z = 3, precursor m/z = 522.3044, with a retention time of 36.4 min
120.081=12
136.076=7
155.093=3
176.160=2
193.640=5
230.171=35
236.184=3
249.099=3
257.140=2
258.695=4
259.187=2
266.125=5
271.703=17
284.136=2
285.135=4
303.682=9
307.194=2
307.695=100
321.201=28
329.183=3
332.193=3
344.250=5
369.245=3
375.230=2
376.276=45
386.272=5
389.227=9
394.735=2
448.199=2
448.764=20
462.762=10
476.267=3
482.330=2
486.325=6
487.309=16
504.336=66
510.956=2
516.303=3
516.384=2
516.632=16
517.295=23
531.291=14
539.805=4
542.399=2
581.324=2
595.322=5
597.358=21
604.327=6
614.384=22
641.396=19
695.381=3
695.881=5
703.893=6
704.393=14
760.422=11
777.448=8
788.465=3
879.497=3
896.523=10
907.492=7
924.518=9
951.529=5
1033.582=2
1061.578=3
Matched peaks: 376.276 y1, 504.336 y2, 641.396 y3, 321.201 y3++, 788.465 y4, 394.735 y4++, 951.529 y5, 476.267 y5++, 386.272 b1, 193.640 b1++, 614.384 b3, 307.695 b3++, 777.448 b4, 389.227 b4++, 924.518 b5, 462.762 b5++, 1061.578 b6, 531.291 b6++, 595.322 b7++, 486.325 y2-H2O, 487.309 y2-NH3, 482.330 b2-NH3, 597.358 b3-NH3, 760.422 b4-NH3, 907.492 b5-NH3, 896.523 a5, 1033.582 a6, 516.303 precursor-H2O+++, 516.632 precursor-NH3+++, 257.140 FH-CO internal, 266.125 HQ internal, 285.135 FH internal, 448.199 YFH internal, 120.081 immonium F, 136.076 immonium Y, 230.171 cleaved tag
ID: (+229.16)-RLDYFHQK(+229.16) 99%
Modified residues: a TMT 6/10/11-plex tag on the N-terminus and a TMT 6/10/11-plex tag on K8 | Calculated monoisotopic mass: 1563.8927 Da | Bond coverage: 6 of 7 | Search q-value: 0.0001 | Species: Drosophila melanogaster | Stretches of unproven order: L2-D3

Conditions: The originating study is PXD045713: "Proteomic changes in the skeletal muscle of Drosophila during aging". Taxonomy: Drosophila melanogaster. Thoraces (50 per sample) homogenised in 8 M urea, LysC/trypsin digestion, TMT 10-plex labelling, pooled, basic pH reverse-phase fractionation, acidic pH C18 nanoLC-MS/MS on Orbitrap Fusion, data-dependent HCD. Sample conditions: run type: fraction series; strain: w1118; material: thorax (skeletal muscle), male; mixed conditions: age 1 week and 8 weeks; fraction: 6. The proteins had been digested by trypsin. The mass spectrometer used was Orbitrap Fusion, with HCD as the fragmentation method.